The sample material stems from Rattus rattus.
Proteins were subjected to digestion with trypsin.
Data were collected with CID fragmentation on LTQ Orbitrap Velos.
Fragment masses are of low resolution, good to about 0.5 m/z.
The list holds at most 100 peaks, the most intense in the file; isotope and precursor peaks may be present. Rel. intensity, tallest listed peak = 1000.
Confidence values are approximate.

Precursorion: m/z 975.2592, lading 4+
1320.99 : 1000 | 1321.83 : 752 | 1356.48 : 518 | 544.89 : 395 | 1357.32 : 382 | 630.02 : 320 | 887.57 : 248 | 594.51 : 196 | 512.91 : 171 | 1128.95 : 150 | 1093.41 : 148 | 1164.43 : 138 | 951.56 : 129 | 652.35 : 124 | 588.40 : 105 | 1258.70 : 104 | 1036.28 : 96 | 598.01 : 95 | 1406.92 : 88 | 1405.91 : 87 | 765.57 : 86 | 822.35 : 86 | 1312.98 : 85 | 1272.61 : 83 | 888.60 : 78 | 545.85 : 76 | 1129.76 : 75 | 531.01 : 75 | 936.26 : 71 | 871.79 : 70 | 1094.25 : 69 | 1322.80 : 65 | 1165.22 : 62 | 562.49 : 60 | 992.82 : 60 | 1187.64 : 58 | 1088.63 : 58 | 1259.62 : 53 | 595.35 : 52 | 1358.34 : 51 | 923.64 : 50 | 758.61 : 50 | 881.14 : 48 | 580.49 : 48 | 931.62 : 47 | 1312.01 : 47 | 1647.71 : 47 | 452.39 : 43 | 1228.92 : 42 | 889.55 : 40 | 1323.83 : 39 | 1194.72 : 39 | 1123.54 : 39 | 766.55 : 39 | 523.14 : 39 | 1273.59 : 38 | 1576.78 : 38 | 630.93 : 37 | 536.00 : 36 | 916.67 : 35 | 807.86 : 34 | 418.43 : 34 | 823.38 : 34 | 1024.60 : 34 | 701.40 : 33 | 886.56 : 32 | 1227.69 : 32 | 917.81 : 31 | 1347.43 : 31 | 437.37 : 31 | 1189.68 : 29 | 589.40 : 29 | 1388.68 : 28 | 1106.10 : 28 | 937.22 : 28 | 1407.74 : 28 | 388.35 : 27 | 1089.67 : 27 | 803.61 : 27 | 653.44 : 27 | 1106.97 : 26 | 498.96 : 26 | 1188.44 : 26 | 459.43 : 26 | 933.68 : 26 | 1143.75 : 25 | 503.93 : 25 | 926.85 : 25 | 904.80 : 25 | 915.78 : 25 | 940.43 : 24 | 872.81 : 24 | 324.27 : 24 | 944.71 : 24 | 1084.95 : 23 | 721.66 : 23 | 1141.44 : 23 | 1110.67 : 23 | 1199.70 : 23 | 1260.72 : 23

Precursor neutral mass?
Result 3897.008 Da; calc: (m/z − 1.00728) × 4.

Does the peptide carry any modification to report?
Yes. Reportable: an iTRAQ 8-plex tag on the N-terminus and oxidation on M1.

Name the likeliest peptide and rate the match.
(+304.21)-M(+15.99)AEIGEHVAPSEAANSLEQAQAAAERLGYPVLVR [99%]

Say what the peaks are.
m/z 803.61: y7
m/z 916.67: y8
m/z 936.26: y17(2+)
m/z 992.82: y18(2+)
m/z 1036.28: y19(2+)
m/z 1093.41: y20(2+)
m/z 1128.95: y21(2+)
m/z 1164.43: y22(2+)
m/z 1228.92: y23(2+)
m/z 1320.99: y25(2+)
m/z 1356.48: y26(2+)
m/z 1405.91: y27(2+)
m/z 452.39: b1
m/z 652.35: b3
m/z 765.57: b4
m/z 822.35: b5
m/z 951.56: b6
m/z 1088.63: b7
m/z 544.89: b7(2+)
m/z 1187.64: b8
m/z 594.51: b8(2+)
m/z 1258.70: b9
m/z 630.02: b9(2+)
m/z 1576.78: b28(2+)
m/z 1272.61: y11 or y24(2+)
m/z 653.44: b3 isotope
m/z 766.55: b4 isotope
m/z 823.38: b5 isotope
m/z 1089.67: b7 isotope
m/z 1259.62: b9 isotope

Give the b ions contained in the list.
b1, b3, b4, b5, b6, b7, b8, b9 and b28.

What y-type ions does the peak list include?
y7, y8, y17, y18, y19, y20, y21, y22, y23, y25, y26 and y27.